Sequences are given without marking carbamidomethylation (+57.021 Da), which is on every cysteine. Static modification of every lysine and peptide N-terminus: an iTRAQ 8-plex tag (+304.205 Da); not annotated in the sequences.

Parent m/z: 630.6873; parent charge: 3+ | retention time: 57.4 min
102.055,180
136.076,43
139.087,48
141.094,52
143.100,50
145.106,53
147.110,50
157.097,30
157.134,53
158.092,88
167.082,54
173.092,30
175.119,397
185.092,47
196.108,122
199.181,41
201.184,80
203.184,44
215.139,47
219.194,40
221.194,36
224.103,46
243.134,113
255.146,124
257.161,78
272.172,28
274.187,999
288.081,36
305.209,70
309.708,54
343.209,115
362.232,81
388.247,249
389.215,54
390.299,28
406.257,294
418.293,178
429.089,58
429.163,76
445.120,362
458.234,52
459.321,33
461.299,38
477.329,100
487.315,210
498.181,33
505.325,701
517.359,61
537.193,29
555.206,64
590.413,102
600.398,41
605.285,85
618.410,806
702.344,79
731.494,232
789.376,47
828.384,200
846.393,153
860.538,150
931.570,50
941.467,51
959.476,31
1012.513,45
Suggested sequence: TVLLEALGSPSEDVR
Certainty: near certain
Next best: none
Mods: only the fixed ones
Mass error: -0.6 ppm
Observed mass: 1889.040 Da
Order not shown by the fragments: S11-E12
Interpreted peaks: 102.055: imm. E | 157.097: SP-CO internal | 158.092: y1-NH3 | 167.082: SP-H2O internal | 175.119: y1 | 185.092: SP internal | 215.139: LE-CO internal | 243.134: LE internal | 257.161: y2-NH3 | 274.187: y2 | 305.209: cleaved tag | 389.215: y3 | 406.257: b1 | 429.163: PSED internal | 477.329: a2 | 487.315: b2-H2O | 505.325: b2 | 590.413: a3 | 600.398: b3-H2O | 605.285: y5 | 618.410: b3 | 702.344: y6 | 731.494: b4 | 789.376: y7 | 828.384: y8-H2O | 846.393: y8 | 860.538: b5 | 931.570: b6 | 941.467: y9-H2O | 959.476: y9 | 1012.513: y10-H2O

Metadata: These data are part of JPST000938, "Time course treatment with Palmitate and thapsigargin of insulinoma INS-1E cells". Organism(s): Rattus rattus. Proteins digested, iTRAQ 8-plex labelled, pooled, fractionated by liquid chromatography (fractions each run separately), analysed by LC-MS/MS on LTQ Orbitrap Velos. The sample: material: INS-1E insulinoma cells; strain: INS-1E. The sample was digested using trypsin. Fragmentation by HCD; spectra measured on LTQ Orbitrap Velos.